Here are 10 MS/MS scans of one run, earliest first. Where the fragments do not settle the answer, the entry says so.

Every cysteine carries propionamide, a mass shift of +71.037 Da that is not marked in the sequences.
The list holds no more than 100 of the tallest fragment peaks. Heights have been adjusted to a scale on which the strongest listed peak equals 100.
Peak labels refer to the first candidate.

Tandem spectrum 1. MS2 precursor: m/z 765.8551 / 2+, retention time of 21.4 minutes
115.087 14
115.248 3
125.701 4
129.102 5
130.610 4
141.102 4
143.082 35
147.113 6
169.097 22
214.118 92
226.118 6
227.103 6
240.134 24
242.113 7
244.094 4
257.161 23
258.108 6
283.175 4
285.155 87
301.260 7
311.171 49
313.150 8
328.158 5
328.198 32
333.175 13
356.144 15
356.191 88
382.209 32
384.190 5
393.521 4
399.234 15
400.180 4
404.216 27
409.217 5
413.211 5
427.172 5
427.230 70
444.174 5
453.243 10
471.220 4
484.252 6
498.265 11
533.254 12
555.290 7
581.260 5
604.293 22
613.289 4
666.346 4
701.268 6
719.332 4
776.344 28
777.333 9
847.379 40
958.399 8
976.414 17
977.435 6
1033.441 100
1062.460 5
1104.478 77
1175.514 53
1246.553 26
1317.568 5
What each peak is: none
Ranking: no reliable match
Observed mass: 1529.696 Da

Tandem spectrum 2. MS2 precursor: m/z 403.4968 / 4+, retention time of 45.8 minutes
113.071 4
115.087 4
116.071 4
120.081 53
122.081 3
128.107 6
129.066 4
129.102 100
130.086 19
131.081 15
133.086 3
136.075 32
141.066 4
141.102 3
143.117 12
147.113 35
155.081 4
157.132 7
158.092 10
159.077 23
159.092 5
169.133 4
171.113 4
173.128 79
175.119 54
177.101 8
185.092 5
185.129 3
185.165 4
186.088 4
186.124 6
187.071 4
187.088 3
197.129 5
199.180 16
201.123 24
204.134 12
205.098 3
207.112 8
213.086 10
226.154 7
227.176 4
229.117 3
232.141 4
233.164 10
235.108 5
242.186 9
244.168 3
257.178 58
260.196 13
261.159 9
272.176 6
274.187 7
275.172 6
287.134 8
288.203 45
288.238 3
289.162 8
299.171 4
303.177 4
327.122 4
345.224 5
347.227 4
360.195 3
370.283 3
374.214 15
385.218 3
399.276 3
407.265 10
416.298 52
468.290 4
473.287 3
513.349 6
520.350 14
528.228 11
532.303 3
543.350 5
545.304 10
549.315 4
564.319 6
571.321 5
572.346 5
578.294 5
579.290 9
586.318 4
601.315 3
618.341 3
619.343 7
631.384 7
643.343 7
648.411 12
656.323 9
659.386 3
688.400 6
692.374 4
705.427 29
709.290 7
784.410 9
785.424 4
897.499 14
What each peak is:
  175.119 y1 +R
  288.203 y2 +L
  416.298 y3 +K
  513.349 y4 +P
  257.178 y4^2
  705.427 y12^2
  201.123 b2 +SI
  549.315 b10^2
  158.092 y1-NH3
  399.276 y3-NH3
  173.128 a2
  370.283 internal-LKK
  528.228 internal-PDLSD
Ranking:
1. SILKKPDLSDPKLR via the M+1 peak (prob. 55%)
Observed mass: 1609.958 Da (M+1 peak)

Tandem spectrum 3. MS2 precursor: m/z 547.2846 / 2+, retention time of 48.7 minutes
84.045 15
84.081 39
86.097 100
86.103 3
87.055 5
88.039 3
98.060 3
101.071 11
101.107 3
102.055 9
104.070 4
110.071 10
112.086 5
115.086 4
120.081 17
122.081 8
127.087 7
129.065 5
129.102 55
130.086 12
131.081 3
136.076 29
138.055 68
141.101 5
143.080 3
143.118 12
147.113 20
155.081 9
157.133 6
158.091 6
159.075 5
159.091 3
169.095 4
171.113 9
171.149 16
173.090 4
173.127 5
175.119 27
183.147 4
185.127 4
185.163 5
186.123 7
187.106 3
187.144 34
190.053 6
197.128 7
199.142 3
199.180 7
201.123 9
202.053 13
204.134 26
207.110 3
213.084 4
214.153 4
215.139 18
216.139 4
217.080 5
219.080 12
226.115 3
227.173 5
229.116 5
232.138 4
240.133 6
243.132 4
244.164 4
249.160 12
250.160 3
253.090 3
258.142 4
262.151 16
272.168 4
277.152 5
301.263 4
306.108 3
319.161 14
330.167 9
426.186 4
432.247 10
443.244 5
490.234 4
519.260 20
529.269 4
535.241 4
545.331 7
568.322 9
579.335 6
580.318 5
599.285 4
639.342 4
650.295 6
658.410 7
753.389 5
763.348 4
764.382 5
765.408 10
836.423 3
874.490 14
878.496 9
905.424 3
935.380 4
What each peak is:
  147.113 y1 +K
  204.134 y2 +G
  319.161 y3 +D
  432.247 y4 +L
  545.331 y5 +L
  658.410 y6 +L
  874.490 y8 +SE
  219.080 b2 +AM[Oxidation]
  306.108 b3 +S
  129.102 y1-H2O
  130.086 y1-NH3
  186.123 y2-H2O
  187.106 y2-NH3
  155.081 b2-CH4SO
  330.167 internal-SEL
  84.045 Imm-E-H2O
  84.081 Imm-K-NH3
  86.097 Imm-L/I
  88.039 Imm-D
  101.107 Imm-K
  102.055 Imm-E
Ranking:
1. AM[Oxidation]SELLLDGK via the M+1 peak (prob. 99%)
Mods: oxidation on M2 | Calculated mass: 1091.5533 Da | Bond coverage: 8 of 9 | Observed mass: 1092.555 Da (M+1 peak) | Residues whose order the peaks leave open: A1-M2

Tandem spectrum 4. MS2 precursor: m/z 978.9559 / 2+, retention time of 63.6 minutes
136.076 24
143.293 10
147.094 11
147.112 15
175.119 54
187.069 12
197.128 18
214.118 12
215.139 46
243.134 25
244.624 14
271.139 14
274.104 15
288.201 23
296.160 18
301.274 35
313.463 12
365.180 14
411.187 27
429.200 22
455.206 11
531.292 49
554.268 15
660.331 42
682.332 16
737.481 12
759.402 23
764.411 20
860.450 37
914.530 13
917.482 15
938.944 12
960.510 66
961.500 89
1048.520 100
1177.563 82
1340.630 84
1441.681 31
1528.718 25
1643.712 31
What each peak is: none
Ranking: unknown
Observed mass: 1955.897 Da

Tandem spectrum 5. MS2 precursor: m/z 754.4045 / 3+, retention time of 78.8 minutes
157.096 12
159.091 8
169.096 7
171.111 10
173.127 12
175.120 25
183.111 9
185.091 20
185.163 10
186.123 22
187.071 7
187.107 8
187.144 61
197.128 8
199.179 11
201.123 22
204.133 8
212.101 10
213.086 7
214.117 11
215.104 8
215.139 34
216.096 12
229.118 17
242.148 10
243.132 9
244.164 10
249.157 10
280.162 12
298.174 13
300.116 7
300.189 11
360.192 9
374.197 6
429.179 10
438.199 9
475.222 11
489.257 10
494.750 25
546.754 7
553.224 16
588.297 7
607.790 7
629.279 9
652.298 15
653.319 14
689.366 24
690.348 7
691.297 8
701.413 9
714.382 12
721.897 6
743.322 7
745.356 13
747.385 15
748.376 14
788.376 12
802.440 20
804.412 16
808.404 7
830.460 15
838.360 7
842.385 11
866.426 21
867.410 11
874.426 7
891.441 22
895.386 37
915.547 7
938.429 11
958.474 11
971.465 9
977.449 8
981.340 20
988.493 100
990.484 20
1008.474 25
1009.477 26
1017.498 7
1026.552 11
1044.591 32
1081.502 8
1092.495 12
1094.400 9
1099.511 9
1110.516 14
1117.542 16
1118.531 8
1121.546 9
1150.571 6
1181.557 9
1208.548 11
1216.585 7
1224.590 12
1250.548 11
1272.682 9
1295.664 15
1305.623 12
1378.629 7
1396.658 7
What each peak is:
  804.412 y7
  891.441 y8 +S
  988.493 y9 +P
  494.750 y9^2
  1117.542 y10 +E
  1216.585 y11 +V
  215.139 b2 +TL
  701.413 b7
  915.547 b9 +TL
  1044.591 b10 +E
  1272.682 b12 +VE
  874.426 y8-NH3
  971.465 y9-NH3
  1099.511 y10-H2O
  197.128 b2-H2O
  298.174 b3-H2O
  242.148 b5-H2O^2
  187.144 a2
  300.116 internal-PSD
  629.279 internal-PSDSIE
Ranking:
1. TLTGKTVTLEVEPSDSIENVK via the M+1 peak (prob. 90%)
Mods: none | Calculated mass: 2259.1846 Da | Bond coverage: 8 of 20 | Observed mass: 2260.192 Da (M+1 peak) | Residues whose order the peaks leave open: T1-L2, T3-V7, T8-L9, D15-K21

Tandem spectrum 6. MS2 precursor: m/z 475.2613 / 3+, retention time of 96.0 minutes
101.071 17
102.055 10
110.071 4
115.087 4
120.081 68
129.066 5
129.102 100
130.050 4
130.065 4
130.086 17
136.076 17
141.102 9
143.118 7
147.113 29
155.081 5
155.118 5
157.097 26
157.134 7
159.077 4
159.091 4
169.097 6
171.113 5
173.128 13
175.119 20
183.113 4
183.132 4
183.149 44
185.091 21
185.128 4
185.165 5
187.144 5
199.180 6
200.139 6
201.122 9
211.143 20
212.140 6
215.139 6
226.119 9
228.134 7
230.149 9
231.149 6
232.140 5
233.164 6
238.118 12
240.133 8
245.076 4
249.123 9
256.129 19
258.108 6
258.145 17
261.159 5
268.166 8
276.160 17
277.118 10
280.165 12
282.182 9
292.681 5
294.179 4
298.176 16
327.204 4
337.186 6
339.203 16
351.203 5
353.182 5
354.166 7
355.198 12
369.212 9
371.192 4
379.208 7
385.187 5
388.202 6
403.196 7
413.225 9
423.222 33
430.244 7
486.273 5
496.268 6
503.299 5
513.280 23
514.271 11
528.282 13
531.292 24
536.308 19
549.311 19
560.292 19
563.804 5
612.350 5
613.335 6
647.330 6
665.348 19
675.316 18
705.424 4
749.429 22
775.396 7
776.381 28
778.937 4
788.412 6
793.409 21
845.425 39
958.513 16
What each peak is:
  147.113 y1 +K
  423.222 y3 +FE
  536.308 y4 +L
  665.348 y5 +E
  793.409 y6 +Q
  430.244 b4
  531.292 b5 +T
  129.102 y1-H2O
  130.086 y1-NH3
  258.145 y2-H2O
  775.396 y6-H2O
  776.381 y6-NH3
  388.202 y6-H2O^2
  513.280 b5-H2O
  514.271 b5-NH3
  612.350 b6-H2O
  613.335 b6-NH3
  503.299 a5
  238.118 internal-PGT-H2O
  256.129 internal-PGT
  353.182 internal-QEL-H2O
  355.198 internal-PGTV
  371.192 internal-QEL
  403.196 internal-FPGT
  101.071 Imm-Q
  102.055 Imm-E
  120.081 Imm-F
Ranking:
1. KFPGTVQELFEK via the M+1 peak (prob. 99%)
Mods: none | Calculated mass: 1421.7555 Da | Bond coverage: 7 of 11 | Observed mass: 1422.762 Da (M+1 peak) | Residues whose order the peaks leave open: K1-G4, F10-E11

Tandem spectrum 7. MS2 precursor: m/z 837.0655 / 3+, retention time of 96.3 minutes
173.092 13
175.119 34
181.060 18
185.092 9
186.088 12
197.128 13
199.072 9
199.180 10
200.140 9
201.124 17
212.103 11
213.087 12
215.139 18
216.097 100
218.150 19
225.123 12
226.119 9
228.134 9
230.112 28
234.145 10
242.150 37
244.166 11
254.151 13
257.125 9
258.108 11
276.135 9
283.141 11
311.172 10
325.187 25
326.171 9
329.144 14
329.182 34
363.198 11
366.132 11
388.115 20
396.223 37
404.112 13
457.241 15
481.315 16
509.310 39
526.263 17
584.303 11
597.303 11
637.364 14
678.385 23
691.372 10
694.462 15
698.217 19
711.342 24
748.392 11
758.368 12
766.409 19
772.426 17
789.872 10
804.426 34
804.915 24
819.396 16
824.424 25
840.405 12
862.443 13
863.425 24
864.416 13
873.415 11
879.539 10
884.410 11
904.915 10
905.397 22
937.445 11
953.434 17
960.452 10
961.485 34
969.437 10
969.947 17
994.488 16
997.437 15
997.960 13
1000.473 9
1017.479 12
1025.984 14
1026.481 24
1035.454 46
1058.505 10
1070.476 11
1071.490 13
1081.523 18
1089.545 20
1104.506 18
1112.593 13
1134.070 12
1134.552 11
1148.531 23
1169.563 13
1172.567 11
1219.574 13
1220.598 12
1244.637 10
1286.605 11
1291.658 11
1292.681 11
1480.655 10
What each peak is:
  175.119 y1 +R
  363.198 y3 +TS
  526.263 y4 +Y
  597.303 y5 +A
  711.342 y6 +N
  824.424 y7 +L
  961.485 y8 +H
  1089.545 y10 +GA
  789.872 y14^2
  904.915 y16^2 +TE
  969.437 y17^2 +E
  1025.984 y18^2 +L
  216.097 b2 +SQ
  329.182 b3 +L
  457.241 b4 +Q
  199.072 b2-NH3
  311.172 b3-H2O
  969.947 y17^2 13C
  1026.481 y18^2 13C
Ranking:
1. SQLQLETEVENM[Oxidation]GAHLNAYTSR via the M+2 peak (prob. 98%)
Mods: oxidation on M12 | Calculated mass: 2506.1758 Da | Bond coverage: 14 of 21 | Observed mass: 2508.175 Da (M+2 peak) | Residues whose order the peaks leave open: S1-Q2, T7-E8, V9-M12, G13-A14, T20-S21

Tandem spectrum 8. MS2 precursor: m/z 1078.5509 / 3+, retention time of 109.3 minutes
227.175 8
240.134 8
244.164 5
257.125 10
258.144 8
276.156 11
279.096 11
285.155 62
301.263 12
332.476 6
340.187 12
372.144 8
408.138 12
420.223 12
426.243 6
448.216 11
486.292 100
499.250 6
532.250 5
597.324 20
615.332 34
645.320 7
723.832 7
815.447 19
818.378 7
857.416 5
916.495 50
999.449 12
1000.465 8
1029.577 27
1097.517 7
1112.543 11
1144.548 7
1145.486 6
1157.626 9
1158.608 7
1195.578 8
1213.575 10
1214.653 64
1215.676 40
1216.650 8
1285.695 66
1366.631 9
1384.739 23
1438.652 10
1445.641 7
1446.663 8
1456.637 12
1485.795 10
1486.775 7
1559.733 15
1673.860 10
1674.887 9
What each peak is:
  276.156 y2 +EK
  486.292 y4 +PL
  615.332 y5 +E
  815.447 y7 +SI
  916.495 y8 +T
  1029.577 y9 +I
  1157.626 y10 +Q
  1214.653 y11 +G
  1285.695 y12 +A
  1485.795 y14 +TV
  285.155 b3 +GQV
  448.216 b4 +Y
  818.378 b8
  1446.663 b14
  723.832 b14^2
  1559.733 b15 +I
  258.144 y2-H2O
  597.324 y5-H2O
  420.223 a4
  257.125 internal-AGQ
  340.187 internal-IEP
  499.250 internal-PSGEK
Ranking:
1. GQVYPSGEKSNNNAITSTVAGQITSIEPLEK via the M+1 peak (prob. 99%)
Mods: none | Calculated mass: 3231.6259 Da | Bond coverage: 15 of 30 | Observed mass: 3232.631 Da (M+1 peak) | Residues whose order the peaks leave open: G1-V3, P5-E8, K9-A14, T16-S17, T18-V19, S25-I26, P28-L29, E30-K31

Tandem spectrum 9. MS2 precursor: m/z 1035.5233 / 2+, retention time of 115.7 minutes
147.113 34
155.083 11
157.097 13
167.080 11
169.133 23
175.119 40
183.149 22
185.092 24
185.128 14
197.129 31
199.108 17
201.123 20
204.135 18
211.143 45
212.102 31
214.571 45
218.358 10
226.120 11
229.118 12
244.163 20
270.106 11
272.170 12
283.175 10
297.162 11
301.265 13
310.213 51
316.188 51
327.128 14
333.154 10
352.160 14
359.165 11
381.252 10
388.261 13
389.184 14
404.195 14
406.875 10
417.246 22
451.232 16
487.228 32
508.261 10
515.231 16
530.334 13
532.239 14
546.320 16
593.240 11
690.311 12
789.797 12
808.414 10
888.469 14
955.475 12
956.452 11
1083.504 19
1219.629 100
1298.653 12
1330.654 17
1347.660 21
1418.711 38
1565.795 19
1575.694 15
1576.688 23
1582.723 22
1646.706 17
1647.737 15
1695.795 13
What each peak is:
  147.113 y1 +K
  388.261 y4 +GAL
  546.320 y6 +GT
  808.414 y8 +DF
  1083.504 y10 +QM[Oxidation]
  1575.694 y14
  1646.706 y15 +A
  211.143 b2 +IP
  310.213 b3 +V
  1582.723 y15-CH4SO
  183.149 a2
  1576.688 y14 13C
Ranking:
1. IPVIADDYVQM[Oxidation]DFGTGALK via the M+1 peak (prob. 99%)
Mods: oxidation on M11 | Calculated mass: 2068.0187 Da | Bond coverage: 9 of 18 | Observed mass: 2069.032 Da (M+1 peak) | Residues whose order the peaks leave open: I1-P2, D6-V9, Q10-M11, D12-F13, G14-T15, G16-L18

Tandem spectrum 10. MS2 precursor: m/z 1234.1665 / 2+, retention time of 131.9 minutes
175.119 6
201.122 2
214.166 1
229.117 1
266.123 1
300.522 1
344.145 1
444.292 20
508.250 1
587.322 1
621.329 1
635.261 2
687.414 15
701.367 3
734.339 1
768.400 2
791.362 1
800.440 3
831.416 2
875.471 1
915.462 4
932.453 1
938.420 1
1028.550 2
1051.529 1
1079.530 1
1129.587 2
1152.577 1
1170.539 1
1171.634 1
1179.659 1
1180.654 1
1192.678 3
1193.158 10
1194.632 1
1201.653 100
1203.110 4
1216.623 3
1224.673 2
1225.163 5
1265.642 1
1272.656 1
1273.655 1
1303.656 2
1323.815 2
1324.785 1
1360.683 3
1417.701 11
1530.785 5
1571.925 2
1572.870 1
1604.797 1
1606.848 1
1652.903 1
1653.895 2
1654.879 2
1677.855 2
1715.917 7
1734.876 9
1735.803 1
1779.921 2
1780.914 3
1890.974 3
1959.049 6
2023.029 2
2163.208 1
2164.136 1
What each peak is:
  175.119 y1 +R
  444.292 y4 +GIV
  687.414 y6 +KD
  1323.815 y12
  1571.925 y14 +TF
  2163.208 y19
  1779.921 b15
  2023.029 b17 +KD
  831.416 b7-CH4SO
  1079.530 b9-CH4SO
  1715.917 b15-CH4SO
  1890.974 b16-NH3
  1959.049 b17-CH4SO
  1224.673 prec-H2O^2
  1225.163 prec-NH3^2
  1780.914 b15 13C
Ranking:
1. RM[Oxidation]PAFFETFPVILVDKDGIVR via the M+1 peak (prob. 70%)
Observed mass: 2466.318 Da (M+1 peak)

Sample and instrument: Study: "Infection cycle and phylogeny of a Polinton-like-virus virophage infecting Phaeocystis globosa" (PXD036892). Recorded for this sample: method: Q Exactive HF. The proteins were cleaved with trypsin. Ion dissociation was performed by HCD.